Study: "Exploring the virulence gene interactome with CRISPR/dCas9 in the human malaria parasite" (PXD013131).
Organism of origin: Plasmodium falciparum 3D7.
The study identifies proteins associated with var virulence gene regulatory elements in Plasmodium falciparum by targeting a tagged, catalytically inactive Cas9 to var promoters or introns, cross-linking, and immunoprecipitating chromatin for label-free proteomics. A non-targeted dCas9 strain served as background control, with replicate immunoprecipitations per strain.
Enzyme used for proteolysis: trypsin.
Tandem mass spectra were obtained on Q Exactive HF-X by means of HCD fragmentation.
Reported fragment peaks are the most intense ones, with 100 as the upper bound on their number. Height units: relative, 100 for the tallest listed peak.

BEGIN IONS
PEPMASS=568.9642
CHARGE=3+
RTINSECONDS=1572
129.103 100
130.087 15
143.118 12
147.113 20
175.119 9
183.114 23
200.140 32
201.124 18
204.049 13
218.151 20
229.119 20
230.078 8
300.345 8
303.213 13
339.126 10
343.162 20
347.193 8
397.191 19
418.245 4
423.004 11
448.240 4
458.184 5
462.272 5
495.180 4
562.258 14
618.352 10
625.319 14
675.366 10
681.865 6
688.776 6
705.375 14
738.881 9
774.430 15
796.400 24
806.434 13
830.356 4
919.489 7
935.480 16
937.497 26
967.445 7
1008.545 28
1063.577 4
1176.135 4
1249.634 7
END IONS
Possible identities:
#1 LDNIDAKETSTVDRK, probability 0.99
Modifications: none; Elemental formula: C70H121N21O28; Monoisotopic mass: 1703.8690 Da; Intensity explained: 49%; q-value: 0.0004; Source protein: Inner membrane complex protein 1c, putative (PF3D7_1003600, Q8IK01); Residues: 14-28
Marked peaks: 129.10 (y1-H2O), 796.40 (y14^2+), 343.16 (b3), 229.12 (b2), 147.11 (y1), 201.12 (a2), 935.48 (y8), 130.09 (y1-NH3), 625.32 (y11^2+), 806.43 (y7), 303.21 (y2), 618.35 (y5), 738.88 (y13^2+), 1249.63 (y11), 681.87 (y12^2+), 1063.58 (y9), 418.25 (y3)